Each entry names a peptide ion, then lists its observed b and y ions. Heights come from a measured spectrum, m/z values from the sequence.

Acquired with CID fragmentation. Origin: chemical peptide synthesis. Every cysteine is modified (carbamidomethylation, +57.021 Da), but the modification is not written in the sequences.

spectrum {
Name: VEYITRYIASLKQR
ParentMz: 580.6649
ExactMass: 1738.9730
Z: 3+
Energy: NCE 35
m/z | Height | ion
---: | ---: | ---:
175.119 | 0.006 | y1+
216.140 | 0.001 | y3++
229.118 | 0.063 | b2+
303.178 | 0.015 | y2+
316.198 | 0.014 | y5++
351.716 | 0.018 | y6++
381.711 | 0.017 | b6++
392.182 | 0.028 | b3+
408.259 | 0.007 | y7++
431.272 | 0.051 | y3+
463.243 | 0.013 | b7++
489.790 | 0.010 | y8++
544.357 | 0.034 | y4+
555.303 | 0.012 | b9++
567.841 | 0.015 | y9++
598.819 | 0.004 | b10++
606.313 | 0.003 | b5+
618.365 | 0.138 | y10++
631.389 | 0.073 | y5+
655.361 | 0.002 | b11++
674.907 | 0.198 | y11++
702.426 | 0.135 | y6+
756.438 | 1.000 | y12++
762.414 | 0.023 | b6+
783.438 | 0.015 | b13++
815.510 | 0.015 | y7+
820.960 | 0.434 | y13++
925.478 | 0.041 | b7+
978.573 | 0.005 | y8+
1038.562 | 0.013 | b8+
1109.599 | 0.009 | b9+
1196.631 | 0.006 | b10+
1309.715 | 0.006 | b11+
1437.810 | 0.001 | b12+
}

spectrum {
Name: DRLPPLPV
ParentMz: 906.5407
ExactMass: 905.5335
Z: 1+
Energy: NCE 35
m/z | Height | ion
---: | ---: | ---:
272.135 | 0.028 | b2+
328.223 | 0.004 | y3+
385.219 | 0.055 | b3+
425.276 | 0.008 | y4+
482.272 | 0.003 | b4+
522.329 | 0.286 | y5+
579.325 | 0.004 | b5+
635.413 | 0.016 | y6+
692.409 | 0.112 | b6+
789.462 | 0.038 | b7+
791.514 | 1.000 | y7+
}

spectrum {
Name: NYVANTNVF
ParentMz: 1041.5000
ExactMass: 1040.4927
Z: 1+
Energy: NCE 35
m/z | Height | ion
---: | ---: | ---:
377.182 | 0.047 | b3+
379.198 | 0.004 | y3+
448.219 | 0.021 | b4+
480.245 | 0.003 | y4+
562.262 | 0.029 | b5+
594.288 | 0.037 | y5+
663.310 | 0.094 | b6+
665.325 | 0.080 | y6+
764.394 | 0.076 | y7+
777.353 | 0.080 | b7+
876.421 | 1.000 | b8+
927.457 | 0.012 | y8+
}

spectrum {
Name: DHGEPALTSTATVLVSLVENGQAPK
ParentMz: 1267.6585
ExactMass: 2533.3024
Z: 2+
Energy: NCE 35
m/z | Height | ion
---: | ---: | ---:
439.157 | 0.098 | b4+
443.261 | 0.013 | y4+
500.283 | 0.076 | y5+
607.247 | 0.014 | b6+
614.326 | 0.175 | y6+
627.856 | 0.012 | y12++
720.331 | 0.192 | b7+
743.368 | 0.191 | y7+
763.433 | 0.017 | y15++
821.379 | 0.035 | b8+
842.437 | 0.262 | y8+
896.478 | 0.020 | b18++
908.411 | 0.068 | b9+
955.521 | 0.392 | y9+
1000.057 | 0.036 | y20++
1009.458 | 0.142 | b10+
1018.021 | 0.084 | b20++
1042.553 | 1.000 | y10+
1048.583 | 0.107 | y21++
1080.496 | 0.189 | b11+
1113.105 | 0.048 | y22++
1141.616 | 0.561 | y23++
1141.621 | 0.561 | y11+
1146.079 | 0.189 | b23++
1181.543 | 0.156 | b12+
1210.145 | 0.547 | y24++
1254.705 | 0.970 | y12+
1280.612 | 0.240 | b13+
1353.774 | 0.107 | y13+
1393.696 | 0.302 | b14+
1454.821 | 0.592 | y14+
1492.764 | 0.682 | b15+
1525.858 | 0.311 | y15+
1579.796 | 0.057 | b16+
1626.906 | 0.259 | y16+
1692.880 | 0.102 | b17+
1791.949 | 0.157 | b18+
1814.986 | 0.594 | y18+
1920.991 | 0.167 | b19+
1928.070 | 0.192 | y19+
1999.107 | 0.014 | y20+
}

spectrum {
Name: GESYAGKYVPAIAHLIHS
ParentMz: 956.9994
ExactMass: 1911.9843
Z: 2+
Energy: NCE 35
m/z | Height | ion
---: | ---: | ---:
274.103 | 0.006 | b3+
356.193 | 0.048 | y3+
437.167 | 0.010 | b4+
469.277 | 0.045 | y4+
478.230 | 0.004 | b9++
508.204 | 0.041 | b5+
526.756 | 0.003 | b10++
529.311 | 0.017 | y10++
562.275 | 0.006 | b11++
565.225 | 0.031 | b6+
606.336 | 0.131 | y5+
618.817 | 0.007 | b12++
654.335 | 0.020 | b13++
674.890 | 0.050 | y12++
677.373 | 0.218 | y6+
693.320 | 0.123 | b7+
703.401 | 0.070 | y13++
722.865 | 0.226 | b14++
738.920 | 0.052 | y14++
779.407 | 0.427 | b15++
790.457 | 0.070 | y7+
820.451 | 0.066 | y15++
835.949 | 0.412 | b16++
856.384 | 0.282 | b8+
861.494 | 0.041 | y8+
863.967 | 0.286 | y16++
904.478 | 1.000 | b17++
928.489 | 0.152 | y17++
955.452 | 0.001 | b9+
958.547 | 0.048 | y9+
1052.505 | 0.026 | b10+
1057.615 | 0.325 | y10+
1123.542 | 0.054 | b11+
1220.679 | 0.520 | y11+
1236.626 | 0.269 | b12+
1307.663 | 0.185 | b13+
1348.774 | 0.058 | y12+
1405.795 | 0.150 | y13+
1444.722 | 0.104 | b14+
1476.832 | 0.042 | y14+
1557.806 | 0.192 | b15+
1639.896 | 0.002 | y15+
1670.890 | 0.320 | b16+
}

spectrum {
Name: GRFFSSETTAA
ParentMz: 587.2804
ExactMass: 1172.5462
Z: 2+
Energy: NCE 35
m/z | Height | ion
---: | ---: | ---:
214.130 | 0.007 | b2+
262.140 | 0.021 | y3+
298.153 | 0.001 | b5++
361.198 | 0.014 | b3+
363.187 | 0.031 | y4+
406.190 | 0.002 | b7++
492.230 | 0.034 | y5+
507.238 | 0.134 | b9++
508.267 | 0.049 | b4+
542.757 | 1.000 | b10++
579.262 | 0.013 | y6+
595.299 | 0.017 | b5+
666.294 | 0.010 | y7+
682.331 | 0.018 | b6+
811.373 | 0.064 | b7+
813.362 | 0.006 | y8+
912.421 | 0.066 | b8+
960.431 | 0.004 | y9+
1013.469 | 0.163 | b9+
}

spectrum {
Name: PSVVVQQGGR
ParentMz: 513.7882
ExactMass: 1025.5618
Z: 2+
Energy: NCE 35
m/z | Height | ion
---: | ---: | ---:
175.119 | 0.016 | y1+
185.092 | 0.128 | b2+
232.140 | 0.028 | y2+
273.143 | 0.002 | y5++
284.160 | 0.292 | b3+
289.162 | 0.159 | y3+
322.677 | 0.008 | y6++
372.212 | 0.012 | y7++
383.229 | 0.375 | b4+
417.220 | 0.231 | y4+
421.746 | 0.038 | y8++
465.262 | 0.029 | y9++
482.297 | 0.239 | b5+
545.279 | 0.575 | y5+
610.356 | 0.090 | b6+
644.347 | 1.000 | y6+
738.414 | 0.071 | b7+
743.416 | 0.734 | y7+
795.436 | 0.014 | b8+
842.484 | 0.336 | y8+
852.457 | 0.012 | b9+
929.516 | 0.143 | y9+
}

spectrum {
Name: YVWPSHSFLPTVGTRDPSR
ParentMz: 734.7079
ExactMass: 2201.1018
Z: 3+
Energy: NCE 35
m/z | Height | ion
---: | ---: | ---:
262.151 | 0.003 | y2+
263.139 | 0.032 | b2+
359.204 | 0.297 | y3+
394.704 | 0.001 | y7++
429.201 | 0.001 | b7++
444.238 | 0.004 | y8++
449.218 | 0.043 | b3+
474.231 | 0.004 | y4+
502.735 | 0.002 | b8++
543.289 | 0.027 | y10++
546.271 | 0.055 | b4+
559.277 | 0.005 | b9++
599.831 | 0.020 | y11++
607.803 | 0.008 | b10++
630.332 | 0.010 | y5+
633.303 | 0.008 | b5+
673.365 | 0.046 | y12++
716.881 | 0.125 | y13++
770.362 | 0.015 | b6+
785.410 | 0.067 | y14++
786.896 | 0.014 | b14++
788.401 | 0.005 | y7+
828.926 | 0.081 | y15++
857.394 | 0.009 | b7+
864.946 | 0.011 | b15++
877.453 | 1.000 | y16++
887.469 | 0.006 | y8+
970.492 | 0.231 | y17++
970.986 | 0.231 | b17++
988.517 | 0.008 | y9+
1004.462 | 0.005 | b8+
1014.502 | 0.014 | b18++
1085.570 | 0.001 | y10+
1117.547 | 0.011 | b9+
1198.654 | 0.001 | y11+
1214.599 | 0.001 | b10+
1315.647 | 0.001 | b11+
1345.722 | 0.001 | y12+
1414.715 | 0.002 | b12+
1728.886 | 0.001 | b15+
}

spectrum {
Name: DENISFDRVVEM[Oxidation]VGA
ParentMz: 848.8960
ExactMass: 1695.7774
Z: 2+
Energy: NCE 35
m/z | Height | ion
---: | ---: | ---:
245.077 | 0.003 | b2+
246.145 | 0.007 | y3+
359.120 | 0.025 | b3+
393.180 | 0.034 | y4+
472.204 | 0.026 | b4+
489.220 | 0.001 | b8++
496.247 | 0.001 | y9++
522.223 | 0.068 | y5+
538.754 | 0.003 | b9++
559.236 | 0.011 | b5+
569.782 | 0.001 | y10++
588.288 | 0.012 | b10++
613.298 | 0.002 | y11++
621.291 | 0.025 | y6+
652.810 | 0.042 | b11++
669.840 | 0.045 | y12++
706.304 | 0.009 | b6+
720.360 | 0.015 | y7+
726.327 | 0.990 | b12++
726.861 | 0.635 | y13++
775.861 | 0.577 | b13++
804.372 | 1.000 | b14++
821.331 | 0.016 | b7+
876.461 | 0.021 | y8+
977.432 | 0.032 | b8+
991.488 | 0.027 | y9+
1076.501 | 0.113 | b9+
1138.556 | 0.021 | y10+
1175.569 | 0.339 | b10+
1225.588 | 0.067 | y11+
1304.612 | 0.119 | b11+
1338.672 | 0.009 | y12+
1451.647 | 0.070 | b12+
1452.715 | 0.045 | y13+
1550.716 | 0.002 | b13+
1607.737 | 0.001 | b14+
}

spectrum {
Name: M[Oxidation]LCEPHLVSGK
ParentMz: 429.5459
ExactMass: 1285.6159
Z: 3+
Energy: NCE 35
m/z | Height | ion
---: | ---: | ---:
146.087 | 0.001 | y3++
147.113 | 0.011 | y1+
204.134 | 0.009 | y2+
252.163 | 0.002 | y5++
261.127 | 0.141 | b2+
291.166 | 0.047 | y3+
320.692 | 0.080 | y6++
369.219 | 0.954 | y7++
390.235 | 0.064 | y4+
392.659 | 0.072 | b6++
421.157 | 0.047 | b3+
433.740 | 0.006 | y8++
449.202 | 0.031 | b7++
498.736 | 0.021 | b8++
503.319 | 0.107 | y5+
513.755 | 1.000 | y9++
542.252 | 0.011 | b9++
550.200 | 0.233 | b4+
570.298 | 0.124 | y10++
570.762 | 0.121 | b10++
640.378 | 0.017 | y6+
647.253 | 0.001 | b5+
737.430 | 0.075 | y7+
784.312 | 0.005 | b6+
866.473 | 0.004 | y8+
897.396 | 0.002 | b7+
996.464 | 0.003 | b8+
}

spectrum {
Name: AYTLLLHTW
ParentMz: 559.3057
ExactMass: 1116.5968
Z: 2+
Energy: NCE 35
m/z | Height | ion
---: | ---: | ---:
205.097 | 0.435 | y1+
235.108 | 0.212 | b2+
306.145 | 0.636 | y2+
335.190 | 0.012 | y5++
336.155 | 0.244 | b3+
391.732 | 0.032 | y6++
442.255 | 0.133 | y7++
443.204 | 1.000 | y3+
449.239 | 0.234 | b4+
457.261 | 0.239 | b8++
523.787 | 0.015 | y8++
562.324 | 0.008 | b5+
669.372 | 0.496 | y5+
675.408 | 0.626 | b6+
782.456 | 0.286 | y6+
812.466 | 0.855 | b7+
883.504 | 0.736 | y7+
913.514 | 0.428 | b8+
1046.567 | 0.001 | y8+
}

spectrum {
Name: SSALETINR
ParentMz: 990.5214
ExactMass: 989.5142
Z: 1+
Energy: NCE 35
m/z | Height | ion
---: | ---: | ---:
289.162 | 0.023 | y2+
359.193 | 0.061 | b4+
402.246 | 0.069 | y3+
488.235 | 0.057 | b5+
503.294 | 1.000 | y4+
589.283 | 0.121 | b6+
632.336 | 0.044 | y5+
702.367 | 0.036 | b7+
745.420 | 0.083 | y6+
816.410 | 0.167 | b8+
816.457 | 0.167 | y7+
903.489 | 0.030 | y8+
}

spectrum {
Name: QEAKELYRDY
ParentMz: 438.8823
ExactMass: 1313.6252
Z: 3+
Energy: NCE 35
m/z | Height | ion
---: | ---: | ---:
182.081 | 0.144 | y1+
227.108 | 0.004 | y3++
229.124 | 0.008 | b4++
258.108 | 0.076 | b2+
297.108 | 0.064 | y2+
308.640 | 0.141 | y4++
329.146 | 0.028 | b3+
350.187 | 0.033 | b6++
365.182 | 0.149 | y5++
429.703 | 0.312 | y6++
431.719 | 0.007 | b7++
453.209 | 0.277 | y3+
457.241 | 0.013 | b4+
493.751 | 0.175 | y7++
509.769 | 0.064 | b8++
529.269 | 0.445 | y8++
567.283 | 0.419 | b9++
586.283 | 0.005 | b5+
593.791 | 0.044 | y9++
616.273 | 1.000 | y4+
699.367 | 0.003 | b6+
729.357 | 0.221 | y5+
858.399 | 0.036 | y6+
986.494 | 0.001 | y7+
}